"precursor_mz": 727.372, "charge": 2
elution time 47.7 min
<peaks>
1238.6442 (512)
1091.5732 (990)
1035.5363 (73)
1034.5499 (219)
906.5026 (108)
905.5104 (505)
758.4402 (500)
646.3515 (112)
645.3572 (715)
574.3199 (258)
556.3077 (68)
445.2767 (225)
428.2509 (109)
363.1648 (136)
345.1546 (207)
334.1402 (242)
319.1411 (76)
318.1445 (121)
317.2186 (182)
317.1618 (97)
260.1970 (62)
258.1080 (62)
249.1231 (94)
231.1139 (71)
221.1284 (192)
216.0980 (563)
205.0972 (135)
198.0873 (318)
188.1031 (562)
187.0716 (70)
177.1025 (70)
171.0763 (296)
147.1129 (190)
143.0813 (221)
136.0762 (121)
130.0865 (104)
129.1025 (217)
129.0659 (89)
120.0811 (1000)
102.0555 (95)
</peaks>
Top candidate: NTFGEFLAEQGLK
P(correct): 0.99
Calculated mass: 1452.7249 Da | Share of listed intensity explained: 87% | Bond coverage: 11 of 12 | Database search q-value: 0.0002 | Protein match: 2,3-bisphosphoglycerate-independent phosphoglycerate mutase (gpmI, B0MGC9) | Protein positions: 321-333
Ions assigned: 147.11 is y1 | 260.20 is y2 | 317.22 is y3 | 445.28 is y4 | 574.32 is y5 | 645.36 is y6 | 758.44 is y7 | 905.51 is y8 | 1034.55 is y9 | 1091.57 is y10 | 1238.64 is y11 | 216.10 is b2 | 363.16 is b3 | 129.10 is y1-H2O | 130.09 is y1-NH3 | 428.25 is y4-NH3 | 556.31 is y5-H2O | 198.09 is b2-H2O | 345.15 is b3-H2O | 188.10 is a2 | 177.10 is internal-FG-CO | 187.07 is internal-GE | 205.10 is internal-FG | 221.13 is internal-TF-CO | 231.11 is internal-TF-H2O | 249.12 is internal-TF | 258.11 is internal-EQ | 334.14 is internal-FGE | 102.06 is imm. E | 120.08 is imm. F

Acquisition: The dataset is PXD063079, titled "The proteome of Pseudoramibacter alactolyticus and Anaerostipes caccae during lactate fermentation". The study covers Anaerostipes caccae and Pseudoramibacter alactolyticus. Proteins were subjected to digestion with trypsin. Spectra were acquired by HCD fragmentation; the instrument was Q Exactive.